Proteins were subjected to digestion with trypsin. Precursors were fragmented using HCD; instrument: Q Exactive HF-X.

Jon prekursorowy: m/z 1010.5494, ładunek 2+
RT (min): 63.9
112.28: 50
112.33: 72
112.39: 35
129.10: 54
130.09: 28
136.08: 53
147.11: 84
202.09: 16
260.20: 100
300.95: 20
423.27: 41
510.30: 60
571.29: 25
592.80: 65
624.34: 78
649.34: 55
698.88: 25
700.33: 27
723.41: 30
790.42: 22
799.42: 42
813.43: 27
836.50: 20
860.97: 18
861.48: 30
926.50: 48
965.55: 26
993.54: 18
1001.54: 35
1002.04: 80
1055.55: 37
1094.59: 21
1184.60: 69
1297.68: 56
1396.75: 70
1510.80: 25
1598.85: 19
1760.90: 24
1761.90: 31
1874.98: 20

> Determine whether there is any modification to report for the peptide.
Nope.

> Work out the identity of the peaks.
* 147.11 = y1 +K
* 260.20 = y2 +L
* 423.27 = y3 +Y
* 510.30 = y4 +S
* 624.34 = y5 +N
* 723.41 = y6 +V
* 836.50 = y7 +L
* 965.55 = y8 +E
* 1094.59 = y9 +E
* 860.97 = y14(2+)
* 571.29 = b5
* 700.33 = b6 +E
* 926.50 = b8 +II
* 1055.55 = b9 +E
* 1184.60 = b10 +E
* 592.80 = b10(2+)
* 1297.68 = b11 +L
* 649.34 = b11(2+)
* 1396.75 = b12 +V
* 698.88 = b12(2+)
* 1510.80 = b13 +N
* 799.42 = b14(2+) +S
* 1760.90 = b15 +Y
* 129.10 = y1-H2O
* 130.09 = y1-NH3
* 790.42 = b14-H2O(2+)
* 1001.54 = prec-H2O(2+)
* 1002.04 = prec-NH3(2+)
* 202.09 = internal NS
* 136.08 = immonium Y
* 1761.90 = b15 iso1

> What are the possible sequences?
GLERDEIIEELVNSYLK [99%]

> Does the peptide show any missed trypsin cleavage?
1: after R4.

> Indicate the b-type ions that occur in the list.
b5, b6, b8, b9, b10, b11, b12, b13, b14 and b15.

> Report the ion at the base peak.
m/z 260.20 represents y2, namely the last 2 residues (LK), charge 1+.